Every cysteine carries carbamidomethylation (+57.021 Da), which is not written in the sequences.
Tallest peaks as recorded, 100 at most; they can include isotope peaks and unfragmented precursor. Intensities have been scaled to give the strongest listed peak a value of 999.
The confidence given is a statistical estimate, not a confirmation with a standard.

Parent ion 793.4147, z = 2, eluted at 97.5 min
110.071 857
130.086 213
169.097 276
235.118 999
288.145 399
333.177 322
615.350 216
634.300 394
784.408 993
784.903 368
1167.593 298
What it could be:
#1 HPALSSLFVSVDGEK (confidence 90%)
PTMs: none; Molecular formula: C71H112N18O23; Calculated mass: 1584.8148 Da; From protein: Alanine--tRNA ligase (CHLRE_02g143200v5, A0A2K3E3Y9); Position in protein: 1084-1098
Explained peaks:
m/z 110.071: immonium H
m/z 130.086: y1-NH3
m/z 169.097: internal PA
m/z 235.118: b2
m/z 288.145: b3-H2O
m/z 333.177: y3
m/z 634.300: y6
m/z 784.408: parent-H2O 2+
m/z 784.903: parent-H2O 2+ isotope
m/z 1167.593: y11

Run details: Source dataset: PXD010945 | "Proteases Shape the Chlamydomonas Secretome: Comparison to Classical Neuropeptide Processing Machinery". The sample under study is from Chlamydomonas reinhardtii. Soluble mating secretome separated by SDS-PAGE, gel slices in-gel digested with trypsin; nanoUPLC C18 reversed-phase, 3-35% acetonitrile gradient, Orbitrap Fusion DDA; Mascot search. Sample details: material: soluble secretome of mating gametes; extract: SDS-PAGE gel slice, tryptic digest. Protease for the digest: trypsin. MS/MS acquired on Orbitrap Fusion.